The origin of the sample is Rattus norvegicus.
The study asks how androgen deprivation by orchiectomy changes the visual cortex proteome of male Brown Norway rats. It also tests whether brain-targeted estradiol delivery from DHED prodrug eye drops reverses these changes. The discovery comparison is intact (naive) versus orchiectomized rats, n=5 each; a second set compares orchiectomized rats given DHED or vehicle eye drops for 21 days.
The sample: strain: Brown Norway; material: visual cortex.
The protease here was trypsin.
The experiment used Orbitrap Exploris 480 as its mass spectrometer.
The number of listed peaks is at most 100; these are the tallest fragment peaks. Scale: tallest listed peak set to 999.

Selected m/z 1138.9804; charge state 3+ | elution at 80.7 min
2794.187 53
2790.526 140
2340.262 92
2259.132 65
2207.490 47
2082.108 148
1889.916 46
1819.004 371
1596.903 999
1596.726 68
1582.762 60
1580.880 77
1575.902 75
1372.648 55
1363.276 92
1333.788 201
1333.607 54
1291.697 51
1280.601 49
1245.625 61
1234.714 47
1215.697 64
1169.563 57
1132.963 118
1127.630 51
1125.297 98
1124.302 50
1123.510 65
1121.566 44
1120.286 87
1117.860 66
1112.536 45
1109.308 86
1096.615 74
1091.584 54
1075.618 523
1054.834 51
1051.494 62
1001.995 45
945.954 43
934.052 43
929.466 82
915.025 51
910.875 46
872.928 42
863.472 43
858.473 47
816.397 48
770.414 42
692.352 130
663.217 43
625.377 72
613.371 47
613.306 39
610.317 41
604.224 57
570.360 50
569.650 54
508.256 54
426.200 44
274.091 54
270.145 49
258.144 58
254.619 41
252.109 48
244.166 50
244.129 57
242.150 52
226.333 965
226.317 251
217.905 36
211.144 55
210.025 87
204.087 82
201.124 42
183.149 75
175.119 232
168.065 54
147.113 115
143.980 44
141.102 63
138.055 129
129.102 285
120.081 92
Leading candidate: GVAGALRPLLQSAVPATSEPPVLDVKRPFLC[+57.0215]R
Est. probability: 90%
Runners-up: nothing close
Molecular formula: C153H256N44O42S
Theoretical neutral mass: 3413.8969 Da
Share of listed intensity explained: 44%
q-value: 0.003
Source protein: Cytochrome b-c1 complex subunit Rieske, mitochondrial (Uqcrfs1, P20788)
Position in protein: 21-52
Protein's organism: Rattus norvegicus
Peak assignments:
Imm-F: 120.081
a2: 129.102
y1: 175.119
internal-PL-CO: 183.149
internal-PL: 211.144
internal-LQ: 242.150
internal-SAV: 258.144
internal-PAT: 270.145
b7: 625.377
y5: 692.352
y14^2+: 863.472
y8: 1075.618
precursor-H2O^3+: 1132.963
b13: 1234.714
b14: 1333.788
y13: 1596.903
b19: 1819.004
y18: 2082.108
b24: 2340.262
y25: 2790.526